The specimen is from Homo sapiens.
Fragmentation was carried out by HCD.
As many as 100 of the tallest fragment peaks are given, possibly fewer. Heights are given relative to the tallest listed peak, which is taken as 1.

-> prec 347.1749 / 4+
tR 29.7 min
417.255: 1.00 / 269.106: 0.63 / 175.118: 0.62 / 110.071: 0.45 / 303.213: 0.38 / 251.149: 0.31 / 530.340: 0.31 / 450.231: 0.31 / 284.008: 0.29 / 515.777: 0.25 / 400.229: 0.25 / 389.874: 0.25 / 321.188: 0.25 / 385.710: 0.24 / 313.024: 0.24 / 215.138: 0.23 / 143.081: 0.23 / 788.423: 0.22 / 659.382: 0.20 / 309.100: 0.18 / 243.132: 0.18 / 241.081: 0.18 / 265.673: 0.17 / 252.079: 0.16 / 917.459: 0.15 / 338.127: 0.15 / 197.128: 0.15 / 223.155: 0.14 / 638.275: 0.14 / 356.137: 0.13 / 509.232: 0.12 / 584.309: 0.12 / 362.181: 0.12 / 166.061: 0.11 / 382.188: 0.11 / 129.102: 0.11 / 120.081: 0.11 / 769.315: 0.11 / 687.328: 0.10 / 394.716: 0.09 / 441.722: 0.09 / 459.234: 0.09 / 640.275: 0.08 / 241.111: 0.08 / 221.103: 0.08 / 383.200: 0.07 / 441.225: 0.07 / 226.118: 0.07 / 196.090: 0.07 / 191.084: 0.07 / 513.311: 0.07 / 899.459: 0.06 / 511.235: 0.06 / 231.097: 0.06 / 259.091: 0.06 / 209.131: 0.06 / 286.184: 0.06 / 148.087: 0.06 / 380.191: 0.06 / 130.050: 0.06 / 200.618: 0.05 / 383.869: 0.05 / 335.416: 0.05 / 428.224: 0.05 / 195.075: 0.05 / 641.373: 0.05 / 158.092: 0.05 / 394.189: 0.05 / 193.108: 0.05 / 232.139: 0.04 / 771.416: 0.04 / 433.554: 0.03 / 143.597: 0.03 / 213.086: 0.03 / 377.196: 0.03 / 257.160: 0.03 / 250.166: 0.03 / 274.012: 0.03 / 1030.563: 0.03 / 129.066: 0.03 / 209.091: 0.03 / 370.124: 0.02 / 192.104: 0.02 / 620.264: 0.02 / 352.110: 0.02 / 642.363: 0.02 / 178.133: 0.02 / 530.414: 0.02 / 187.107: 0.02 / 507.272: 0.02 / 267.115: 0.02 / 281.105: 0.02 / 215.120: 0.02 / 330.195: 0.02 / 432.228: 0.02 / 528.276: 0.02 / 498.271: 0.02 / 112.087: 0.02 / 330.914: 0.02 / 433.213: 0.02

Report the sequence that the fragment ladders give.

The neutral mass is 1384.670 Da for the 4+ precursor at m/z 347.1749.

Beginning at water plus a proton (19.018), read the y ions from the C-terminus:
y1 175.118: +156.100 = R
y2 303.213: +128.095 = K
y3 417.255: +114.042 = N
y4 530.340: +113.085 = L/I
y5 659.382: +129.042 = E
y6 788.423: +129.041 = E
y7 917.459: +129.036 = E
Mass difference, last y ion to MH+: 468.22 = a gap, not read here

Sequence with mass gaps: <gap 468.22>EEELNKR. Leu and Ile weigh the same, so both are written L.

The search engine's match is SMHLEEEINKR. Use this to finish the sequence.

Gap 468.22 -> SMHL (468.215)
Peptide mass: 1384.677 Da (calculated).

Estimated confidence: 0.99
Peak assignments: 110.071 is imm. H, 112.087 is imm. R-NH3, 143.597 is y2-NH3^2, 158.092 is y1-NH3, 175.118 is y1, 191.084 is a2, 200.618 is y3-NH3^2, 209.131 is y3^2, 215.138 is int(LE-CO), 223.155 is int(HL-CO), 231.097 is int(EE-CO), 241.081 is int(EE-H2O), 241.111 is int(MH-CO), 243.132 is int(LE), 251.149 is int(HL), 257.160 is y4-NH3^2, 259.091 is int(EE), 265.673 is y4^2, 269.106 is int(MH), 286.184 is y2-NH3, 303.213 is y2, 321.188 is y5-H2O^2, 330.195 is y5^2, 338.127 is b3-H2O, 356.137 is b3, 362.181 is int(HLE-H2O), 380.191 is int(HLE), 382.188 is int(MHL), 385.710 is y6-H2O^2, 389.874 is y9^3, 394.716 is y6^2, 400.229 is y3-NH3, 417.255 is y3, 433.554 is y10^3, 450.231 is y7-H2O^2, 459.234 is y7^2, 509.232 is int(HLEE), 511.235 is int(MHLE), 513.311 is y4-NH3, 515.777 is y8^2, 530.340 is y4, 584.309 is y9^2, 641.373 is y5-H2O, 659.382 is y5, 788.423 is y6, 899.459 is y7-H2O, 917.459 is y7